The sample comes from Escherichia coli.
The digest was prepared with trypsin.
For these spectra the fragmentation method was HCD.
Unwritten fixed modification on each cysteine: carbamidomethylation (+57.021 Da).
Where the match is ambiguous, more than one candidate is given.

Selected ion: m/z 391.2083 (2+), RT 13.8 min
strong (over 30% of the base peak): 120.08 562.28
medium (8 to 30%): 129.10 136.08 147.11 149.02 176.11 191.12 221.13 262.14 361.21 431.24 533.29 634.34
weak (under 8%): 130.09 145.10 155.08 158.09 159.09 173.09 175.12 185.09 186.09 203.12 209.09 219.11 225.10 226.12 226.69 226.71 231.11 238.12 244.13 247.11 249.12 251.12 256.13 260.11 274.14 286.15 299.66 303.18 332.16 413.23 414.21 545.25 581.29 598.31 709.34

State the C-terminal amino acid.
K, that is, lysine.

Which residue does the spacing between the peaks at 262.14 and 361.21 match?
Gap: 99.07 | Match: valine (V) | Residue mass: 99.07

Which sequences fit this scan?
  FTTAVDK, 98%

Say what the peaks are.
F immonium at 120.08, y1-H2O at 129.10, y1-NH3 at 130.09, internal TA-CO at 145.10, y1 at 147.11, internal TA-H2O at 155.08, internal TA at 173.09, a2 at 221.13, b2-H2O at 231.11, y2-H2O at 244.13, b2 at 249.12, internal TTA-H2O at 256.13, y2 at 262.14, internal TTA at 274.14, b3-H2O at 332.16, y3 at 361.21, y5 at 533.29, y6 at 634.34

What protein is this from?
Fe(2+) transporter FeoB (feoB, Q8XED4), residues 270 to 276.

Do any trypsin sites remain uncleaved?
Zero.